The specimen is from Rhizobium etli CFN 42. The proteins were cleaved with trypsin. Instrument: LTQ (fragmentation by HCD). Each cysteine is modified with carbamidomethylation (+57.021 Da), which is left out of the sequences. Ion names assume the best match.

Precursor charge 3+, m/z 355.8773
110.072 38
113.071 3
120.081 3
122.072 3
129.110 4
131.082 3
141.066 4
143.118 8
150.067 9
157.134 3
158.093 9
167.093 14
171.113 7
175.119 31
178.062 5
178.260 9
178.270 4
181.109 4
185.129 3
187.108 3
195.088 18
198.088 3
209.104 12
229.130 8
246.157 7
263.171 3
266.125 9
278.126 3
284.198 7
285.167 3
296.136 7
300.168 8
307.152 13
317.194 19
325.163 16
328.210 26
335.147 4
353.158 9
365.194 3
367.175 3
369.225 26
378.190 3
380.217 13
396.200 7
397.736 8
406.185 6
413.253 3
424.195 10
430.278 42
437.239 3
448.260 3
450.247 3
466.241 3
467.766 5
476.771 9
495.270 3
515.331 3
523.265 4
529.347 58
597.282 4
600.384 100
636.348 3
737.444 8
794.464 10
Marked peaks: 175.119 (y_1+ +R), 246.157 (y_2+ +A), 317.194 (y_3+ +A), 430.278 (y_4+ +L), 529.347 (y_5+ +V), 600.384 (y_6+ +A), 737.444 (y_7+ +H), 369.225 (y_7++), 794.464 (y_8+ +G), 397.736 (y_8++), 448.260 (y_9++ +T), 476.771 (y_10++ +G), 171.113 (b_2+ +LG), 466.241 (b_5+ +TGH), 636.348 (b_7+ +AV), 158.093 (y_1-NH3+), 229.130 (y_2-NH3+), 300.168 (y_3-NH3+), 413.253 (y_4-NH3+), 467.766 (y_10-H2O++), 143.118 (a_2+), 157.134 (internal LA-CO), 167.093 (internal GH-CO), 181.109 (internal HA-CO), 185.129 (internal LA), 195.088 (internal GH), 209.104 (internal HA), 266.125 (internal GHA), 278.126 (internal TGH-H2O), 284.198 (internal AVL), 296.136 (internal TGH), 353.158 (internal GTGH), 365.194 (internal GHAV), 367.175 (internal TGHA), 110.072 (immonium H)
Candidate peptides:
1) LGTGHAVLAAR (confidence 99%)
Mods: none
Formula: C46H80N16O13
Calculated monoisotopic mass: 1064.6091 Da
Precursor mass error: +0.9 ppm
Explained intensity: 74%
Organism: Rhizobium etli
Order not fixed by the main ion series: none